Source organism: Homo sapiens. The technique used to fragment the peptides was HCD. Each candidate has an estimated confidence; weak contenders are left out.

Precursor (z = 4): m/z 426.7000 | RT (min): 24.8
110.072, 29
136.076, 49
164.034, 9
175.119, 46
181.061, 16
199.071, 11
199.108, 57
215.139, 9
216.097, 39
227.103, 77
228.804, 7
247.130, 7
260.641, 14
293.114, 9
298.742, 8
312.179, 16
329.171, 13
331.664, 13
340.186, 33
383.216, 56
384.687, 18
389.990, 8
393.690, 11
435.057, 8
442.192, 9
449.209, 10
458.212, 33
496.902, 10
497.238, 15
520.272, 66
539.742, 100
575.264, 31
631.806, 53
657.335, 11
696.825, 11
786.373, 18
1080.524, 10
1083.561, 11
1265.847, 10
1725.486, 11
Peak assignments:
Imm-H: 110.072
Imm-Y: 136.076
y1: 175.119
b2-NH3: 199.071
int PE-CO: 199.108
b2: 216.097
int PE: 227.103
y4 2+: 260.641
int YE: 293.114
y2: 312.179
y5 2+: 329.171
int PEL: 340.186
y3: 383.216
y6-H2O 2+: 384.687
y6 2+: 393.690
b4: 442.192
y7-H2O 2+: 449.209
y7 2+: 458.212
y12 3+: 496.902
y12 3+ 13C: 497.238
y4: 520.272
y8 2+: 539.742
y9 2+: 575.264
y10 2+: 631.806
y5: 657.335
y6: 786.373
Candidate peptides: {"SQPELAYEEHHAHR": 0.90}
Calculated mass: 1702.7812 Da
Precursor error: -6.0 ppm
Cleavages seen: 11 of 13
Source protein: Xaa-Arg dipeptidase (PM20D2, Q8IYS1)
Location: 47-60
Species: Homo sapiens